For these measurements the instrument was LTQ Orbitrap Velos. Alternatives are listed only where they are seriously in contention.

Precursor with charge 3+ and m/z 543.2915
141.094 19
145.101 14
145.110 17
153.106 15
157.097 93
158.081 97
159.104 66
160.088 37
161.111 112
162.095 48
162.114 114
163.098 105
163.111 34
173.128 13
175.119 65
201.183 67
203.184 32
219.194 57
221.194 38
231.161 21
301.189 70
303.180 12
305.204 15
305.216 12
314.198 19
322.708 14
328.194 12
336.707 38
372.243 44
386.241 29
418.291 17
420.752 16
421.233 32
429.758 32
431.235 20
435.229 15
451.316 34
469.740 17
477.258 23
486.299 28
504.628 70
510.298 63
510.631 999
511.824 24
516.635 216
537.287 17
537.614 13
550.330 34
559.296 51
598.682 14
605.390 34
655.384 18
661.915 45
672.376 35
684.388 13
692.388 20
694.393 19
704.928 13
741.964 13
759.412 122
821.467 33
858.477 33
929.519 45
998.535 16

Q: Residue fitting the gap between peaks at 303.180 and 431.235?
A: The interval measures 128.055 and matches glutamine (Q), residue mass 128.059.

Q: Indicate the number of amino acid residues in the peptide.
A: Its length is 11 residues.

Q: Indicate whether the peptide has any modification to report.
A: Yes - an iTRAQ 8-plex tag on the N-terminus and phosphorylation on S3.

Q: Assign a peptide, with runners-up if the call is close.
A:
  [iTRAQ8plex]-RAS[Phospho]AVSLQQQR | high

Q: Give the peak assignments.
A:
y1	175.119
b1^2	231.161
b3-H3PO4^2	301.189
y2	303.180
cleaved tag	305.216
b4-H3PO4^2	336.707
b5-H3PO4^2	386.241
y7-NH3^2	421.233
y3	431.235
b5^2	435.229
b6-H2O^2	469.740
b7-H3PO4^2	486.299
parent-H3PO4^3	510.631
parent-H2O^3	537.287
parent-NH3^3	537.614
b8-H3PO4^2	550.330
y4	559.296
y5	672.376
y6	759.412
y7	858.477
y8	929.519
y9-H3PO4	998.535

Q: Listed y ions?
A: y1, y2, y3, y4, y5, y6, y7 and y8.

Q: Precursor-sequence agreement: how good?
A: Theoretical m/z 543.2909; mass error +1.0 ppm.

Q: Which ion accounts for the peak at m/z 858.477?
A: mz=858.477; ion=y7; description=the last 7 residues (VSLQQQR), charge 1+

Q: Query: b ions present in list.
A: b1 and b5.